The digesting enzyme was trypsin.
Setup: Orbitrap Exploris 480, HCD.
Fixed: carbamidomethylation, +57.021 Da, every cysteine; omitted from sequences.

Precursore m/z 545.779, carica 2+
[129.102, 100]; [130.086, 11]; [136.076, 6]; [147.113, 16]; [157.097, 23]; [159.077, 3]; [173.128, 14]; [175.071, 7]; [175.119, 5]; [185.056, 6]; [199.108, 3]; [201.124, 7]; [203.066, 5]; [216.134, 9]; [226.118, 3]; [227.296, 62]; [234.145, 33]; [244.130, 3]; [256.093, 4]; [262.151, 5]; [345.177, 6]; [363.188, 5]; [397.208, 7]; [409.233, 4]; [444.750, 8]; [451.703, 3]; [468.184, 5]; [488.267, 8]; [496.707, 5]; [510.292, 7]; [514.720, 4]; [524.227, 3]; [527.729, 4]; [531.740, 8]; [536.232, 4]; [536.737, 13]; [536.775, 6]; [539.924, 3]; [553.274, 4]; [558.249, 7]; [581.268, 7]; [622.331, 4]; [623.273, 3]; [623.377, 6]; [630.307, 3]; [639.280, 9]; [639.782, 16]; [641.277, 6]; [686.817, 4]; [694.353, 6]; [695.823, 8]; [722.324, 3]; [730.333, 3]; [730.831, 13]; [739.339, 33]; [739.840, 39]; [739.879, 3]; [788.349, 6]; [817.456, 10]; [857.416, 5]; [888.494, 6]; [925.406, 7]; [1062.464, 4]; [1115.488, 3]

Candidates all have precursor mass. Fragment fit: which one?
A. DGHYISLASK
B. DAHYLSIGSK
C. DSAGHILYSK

Answer: C (DSAGHILYSK).

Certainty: 99%
Annotation:
y1	147.11
y2	234.15
y3	397.21
y4	510.29
y5	623.38
y7	817.46
y7(2+)	409.23
y8	888.49
y8(2+)	444.75
y9(2+)	488.27
b2	203.07
b5	468.18
b6	581.27
b7	694.35
b8	857.42
y1-H2O	129.10
y1-NH3	130.09
y2-H2O	216.13
b2-H2O	185.06
b3-H2O	256.09
a2	175.07
a6	553.27
prec-H2O(2+)	536.78
imm. Y	136.08